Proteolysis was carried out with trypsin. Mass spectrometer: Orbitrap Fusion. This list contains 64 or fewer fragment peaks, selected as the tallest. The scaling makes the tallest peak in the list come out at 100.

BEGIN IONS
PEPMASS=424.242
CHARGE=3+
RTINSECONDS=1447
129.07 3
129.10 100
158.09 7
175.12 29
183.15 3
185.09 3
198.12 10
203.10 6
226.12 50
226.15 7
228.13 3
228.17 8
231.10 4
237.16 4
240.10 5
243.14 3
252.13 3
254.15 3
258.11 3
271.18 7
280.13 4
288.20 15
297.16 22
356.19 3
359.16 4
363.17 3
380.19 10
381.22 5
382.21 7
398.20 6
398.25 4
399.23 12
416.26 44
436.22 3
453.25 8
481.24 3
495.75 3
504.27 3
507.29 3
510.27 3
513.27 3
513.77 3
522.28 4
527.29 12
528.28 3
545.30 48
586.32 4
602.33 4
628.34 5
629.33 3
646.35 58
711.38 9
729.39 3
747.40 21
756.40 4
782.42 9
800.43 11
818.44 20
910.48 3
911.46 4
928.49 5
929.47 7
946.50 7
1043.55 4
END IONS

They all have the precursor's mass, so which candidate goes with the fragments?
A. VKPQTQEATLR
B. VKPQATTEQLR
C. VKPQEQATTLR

B, that is, VKPQATTEQLR.

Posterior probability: 99%
Explained peaks:
- y1-NH3, 158.09
- y1, 175.12
- internal-TT-H2O, 185.09
- internal-PQ-CO, 198.12
- internal-TT, 203.10
- internal-PQ, 226.12
- internal-KP, 226.15
- b2, 228.17
- internal-TE, 231.10
- internal-EQ-H2O, 240.10
- b5-NH3(2+), 254.15
- internal-EQ, 258.11
- y2-NH3, 271.18
- y2, 288.20
- internal-PQA, 297.16
- internal-TEQ, 359.16
- internal-PQAT, 398.20
- y3-H2O, 398.25
- y3-NH3, 399.23
- y3, 416.26
- b5-NH3, 507.29
- y9-H2O(2+), 513.27
- y9-NH3(2+), 513.77
- y9(2+), 522.28
- y4-H2O, 527.29
- y4-NH3, 528.28
- y4, 545.30
- y10(2+), 586.32
- y5-H2O, 628.34
- y5-NH3, 629.33
- y5, 646.35
- y6-H2O, 729.39
- y6, 747.40
- y7-H2O, 800.43
- y7, 818.44
- y8-H2O, 928.49
- y8-NH3, 929.47
- y8, 946.50
- y9, 1043.55